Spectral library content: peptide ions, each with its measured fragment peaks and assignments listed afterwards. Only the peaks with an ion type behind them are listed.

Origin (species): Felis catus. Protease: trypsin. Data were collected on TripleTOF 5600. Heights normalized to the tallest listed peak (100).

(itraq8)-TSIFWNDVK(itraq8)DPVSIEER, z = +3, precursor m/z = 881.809
158.091  4.12 = y1-17
159.094  12.72 = immonium W
175.120  19.36 = y1
304.162  15.16 = y2
305.210  5.19 = intact tag
406.253  5.72 = b1
475.275  6.99 = b2-18
493.286  7.94 = b2
578.372  4.11 = a3
588.372  5.54 = b3-18
606.369  11.44 = b3
633.316  8.16 = y5
753.437  7.64 = b4
811.434  5.58 = y7-18
829.437  100.00 = y7
944.477  6.68 = y8
1168.587  6.37 = b7
1170.629  5.16 = b15^2
1814.953  6.45 = b10
Confidence: 99%

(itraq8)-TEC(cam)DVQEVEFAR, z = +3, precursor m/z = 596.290
102.056  22.62 = immonium E
133.042  15.17 = immonium C(cam)
158.093  16.69 = y1-17
175.118  70.61 = y1
229.123  30.00 = y2-17
276.064  14.65 = C(cam)D internal
376.204  15.25 = y3-17
393.225  33.45 = y3
406.257  23.34 = b1
522.263  20.37 = y4
535.312  46.68 = b2
621.329  58.25 = y5
750.388  31.54 = y6
810.353  100.00 = b4
878.421  35.03 = y7
909.432  14.84 = b5
Confidence: 99%

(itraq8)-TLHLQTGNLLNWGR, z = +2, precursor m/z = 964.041
175.117  11.43 = y1
305.215  8.17 = intact tag
406.261  6.38 = b1
418.221  7.24 = y3
519.348  9.62 = b2
656.404  10.57 = b3
769.495  8.17 = b4
929.484  8.45 = y8
955.539  6.26 = precursor-17^2
1927.091  100.00 = precursor
Confidence: 99%

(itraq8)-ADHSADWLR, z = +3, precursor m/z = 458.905
110.073  100.00 = immonium H
158.094  8.26 = y1-17
159.092  27.15 = immonium W
175.122  38.75 = y1
288.203  10.55 = y2
305.212  15.43 = intact tag
349.184  8.96 = b4-18^2
376.246  27.59 = b1
474.275  44.53 = y3
491.269  69.63 = b2
589.315  17.65 = y4
628.340  18.66 = b3
660.341  21.48 = y5
747.393  21.51 = y6
901.442  10.72 = b6
1374.703  14.70 = precursor
Confidence: 99%